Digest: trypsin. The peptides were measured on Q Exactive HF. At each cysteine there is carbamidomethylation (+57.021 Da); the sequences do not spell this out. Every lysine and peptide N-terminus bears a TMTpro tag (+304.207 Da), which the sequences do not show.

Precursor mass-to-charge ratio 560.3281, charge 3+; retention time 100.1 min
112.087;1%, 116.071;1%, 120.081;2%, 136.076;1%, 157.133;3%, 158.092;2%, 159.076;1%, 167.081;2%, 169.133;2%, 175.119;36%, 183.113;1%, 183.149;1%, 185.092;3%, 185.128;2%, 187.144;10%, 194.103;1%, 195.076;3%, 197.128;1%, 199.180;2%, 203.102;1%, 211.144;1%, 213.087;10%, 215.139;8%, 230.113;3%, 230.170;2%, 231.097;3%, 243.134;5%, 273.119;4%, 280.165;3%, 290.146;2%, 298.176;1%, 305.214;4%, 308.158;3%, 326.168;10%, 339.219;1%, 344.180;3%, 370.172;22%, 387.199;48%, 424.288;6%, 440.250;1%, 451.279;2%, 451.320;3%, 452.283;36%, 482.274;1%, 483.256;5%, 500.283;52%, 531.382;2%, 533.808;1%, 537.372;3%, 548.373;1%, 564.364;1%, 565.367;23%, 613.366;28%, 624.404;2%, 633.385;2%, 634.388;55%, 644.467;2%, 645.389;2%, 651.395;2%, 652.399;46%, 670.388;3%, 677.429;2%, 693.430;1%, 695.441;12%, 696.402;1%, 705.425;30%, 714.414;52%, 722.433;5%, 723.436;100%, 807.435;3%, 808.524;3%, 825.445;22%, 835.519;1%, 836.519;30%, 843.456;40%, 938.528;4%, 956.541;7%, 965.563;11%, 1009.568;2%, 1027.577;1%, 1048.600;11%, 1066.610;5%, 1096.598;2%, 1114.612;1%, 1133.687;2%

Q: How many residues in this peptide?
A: It has 12 residues.

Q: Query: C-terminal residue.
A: Arginine, i.e. R.

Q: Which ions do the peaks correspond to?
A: 112.09: imm. R-17; 120.08: imm. F; 157.13: int(AL-28); 158.09: y1-17; 159.08: int(SA); 175.12: y1; 183.15: int(LP-28); 185.09: int(PD-28); 185.13: int(AL); 187.14: int(TI-28); 194.10: y3^2+; 197.13: int(TI-18); 203.10: int(ET-28); 211.14: int(LP); 213.09: int(PD); 215.14: int(TI); 231.10: int(ET); 243.13: int(LE); 273.12: y2-17; 290.15: y2; 305.21: tag ion; 326.17: int(LPD); 344.18: int(LET); 370.17: y3-17; 387.20: y3; 424.29: a1; 452.28: b1; 482.27: y4-18; 483.26: y4-17; 500.28: y4; 537.37: a2; 565.37: b2; 613.37: y5; 624.40: a3; 634.39: b3-18; 652.40: b3; 695.44: a4; 696.40: y6-18; 705.43: b4-18; 714.41: y6; 723.44: b4; 808.52: a5; 825.45: y7-18; 836.52: b5; 843.46: y7; 938.53: y8-18; 956.54: y8; 965.56: b6; 1009.57: y9-18; 1027.58: y9; 1048.60: b7-18; 1066.61: b7; 1096.60: y10-18; 1114.61: y10

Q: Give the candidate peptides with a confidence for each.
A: FISALETILPDR (0.99)

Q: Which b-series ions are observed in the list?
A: b1, b2, b3, b4, b5, b6 and b7.

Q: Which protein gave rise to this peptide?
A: Ral GTPase-activating protein subunit beta (Ralgapb, P86410), residues 575 to 586 (other genes whose proteins hold it: 1).

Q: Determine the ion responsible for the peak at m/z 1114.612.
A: What appears at m/z 1114.612 is y10, namely the last 10 residues (SALETILPDR), charge 1+.